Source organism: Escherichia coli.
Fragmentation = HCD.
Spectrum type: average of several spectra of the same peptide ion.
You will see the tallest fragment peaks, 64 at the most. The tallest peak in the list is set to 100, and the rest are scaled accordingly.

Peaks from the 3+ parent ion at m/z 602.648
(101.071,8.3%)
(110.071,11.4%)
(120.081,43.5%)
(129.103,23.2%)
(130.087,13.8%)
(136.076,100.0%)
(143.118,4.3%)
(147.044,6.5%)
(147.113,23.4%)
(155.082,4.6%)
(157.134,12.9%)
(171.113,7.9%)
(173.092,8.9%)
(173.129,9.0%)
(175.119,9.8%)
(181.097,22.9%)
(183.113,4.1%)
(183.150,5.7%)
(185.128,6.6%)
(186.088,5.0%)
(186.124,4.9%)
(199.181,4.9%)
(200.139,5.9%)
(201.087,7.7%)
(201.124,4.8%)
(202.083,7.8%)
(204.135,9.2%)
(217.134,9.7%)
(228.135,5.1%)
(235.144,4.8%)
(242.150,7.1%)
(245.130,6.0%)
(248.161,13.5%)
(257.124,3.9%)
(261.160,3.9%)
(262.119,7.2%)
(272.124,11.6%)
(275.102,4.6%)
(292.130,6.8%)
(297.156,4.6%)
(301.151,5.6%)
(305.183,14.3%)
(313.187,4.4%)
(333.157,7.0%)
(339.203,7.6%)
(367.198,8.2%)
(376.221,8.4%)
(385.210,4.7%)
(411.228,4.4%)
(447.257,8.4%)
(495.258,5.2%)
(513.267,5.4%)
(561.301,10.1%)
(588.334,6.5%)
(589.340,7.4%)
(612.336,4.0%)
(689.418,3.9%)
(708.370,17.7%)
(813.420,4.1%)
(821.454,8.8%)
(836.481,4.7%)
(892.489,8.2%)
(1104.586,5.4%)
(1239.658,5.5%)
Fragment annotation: 147.113 [y1 +K], 204.135 [y2 +G], 305.183 [y3 +T], 376.221 [y4 +A], 447.257 [y5 +A], 561.301 [y6 +N], 708.370 [y7 +F], 821.454 [y8 +I], 411.228 [y8++], 892.489 [y9 +A], 201.087 [b2 +EA], 272.124 [b3 +A], 385.210 [b4 +I], 129.103 [y1-H2O], 130.087 [y1-NH3], 186.124 [y2-H2O], 367.198 [b4-H2O], 173.092 [a2], 257.124 [int. NAA], 301.151 [int. AATG], 333.157 [int. FNA], 120.081 [immonium F]
Leading candidate: EAAIQ(deam)VSN(deam)VAIFNAATGK, 0.80; else EAAIQVSN(deam)VAIFN(deam)AATGK, 0.15
Source protein: Large ribosomal subunit protein uL24 (rplX, P60624)